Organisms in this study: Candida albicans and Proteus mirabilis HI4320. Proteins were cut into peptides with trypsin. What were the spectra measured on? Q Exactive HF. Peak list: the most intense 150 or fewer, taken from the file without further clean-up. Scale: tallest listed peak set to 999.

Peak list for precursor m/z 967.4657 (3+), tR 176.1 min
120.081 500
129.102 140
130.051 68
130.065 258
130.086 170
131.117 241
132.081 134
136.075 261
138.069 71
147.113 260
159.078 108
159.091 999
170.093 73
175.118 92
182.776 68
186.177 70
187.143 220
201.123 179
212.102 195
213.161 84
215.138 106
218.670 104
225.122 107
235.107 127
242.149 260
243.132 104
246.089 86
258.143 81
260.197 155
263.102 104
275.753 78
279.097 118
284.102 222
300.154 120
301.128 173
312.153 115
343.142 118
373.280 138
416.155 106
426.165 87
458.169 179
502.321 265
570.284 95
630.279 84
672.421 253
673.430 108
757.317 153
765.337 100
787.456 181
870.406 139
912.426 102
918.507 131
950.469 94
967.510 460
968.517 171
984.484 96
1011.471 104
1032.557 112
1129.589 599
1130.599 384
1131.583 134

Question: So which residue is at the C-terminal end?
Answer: Lysine (K)

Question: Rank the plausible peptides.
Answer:
* LQSSAYDFVITDWNMPNMDGLELLK, probability 99%

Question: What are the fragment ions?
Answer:
159.09	immonium W
1129.59	y10
120.08	immonium F
1130.60	y10 iso1
502.32	y4
136.08	immonium Y
147.11	y1
242.15	b2
672.42	y6
187.14	y3 2+
212.10	internal-PN
787.46	y7
458.17	internal-PNMD
301.13	internal-WN
130.09	y1-NH3
260.20	y2
129.10	y1-H2O
373.28	y3
918.51	y8
235.11	internal-AY
300.15	internal-GLE
279.10	internal-YD
343.14	internal-NMP
312.15	b3-NH3
159.08	internal-SA
673.43	y6 iso1
225.12	b2-NH3
416.16	internal-DWN
215.14	internal-IT
1011.47	b9
263.10	internal-DF
243.13	internal-LE
765.34	b7
426.17	internal-YDF
246.09	internal-NM
213.16	internal-VI

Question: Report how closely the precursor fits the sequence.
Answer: Compared with the calculated m/z (967.4663), the error amounts to -0.7 ppm.

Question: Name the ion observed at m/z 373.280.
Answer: m/z 373.280 is labelled y3, which refers to the last 3 residues (LLK), charge 1+.

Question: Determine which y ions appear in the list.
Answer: y1, y2, y3, y4, y6, y7, y8 and y10.

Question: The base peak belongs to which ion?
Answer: What appears at m/z 159.091 is immonium W, namely the immonium ion of tryptophan.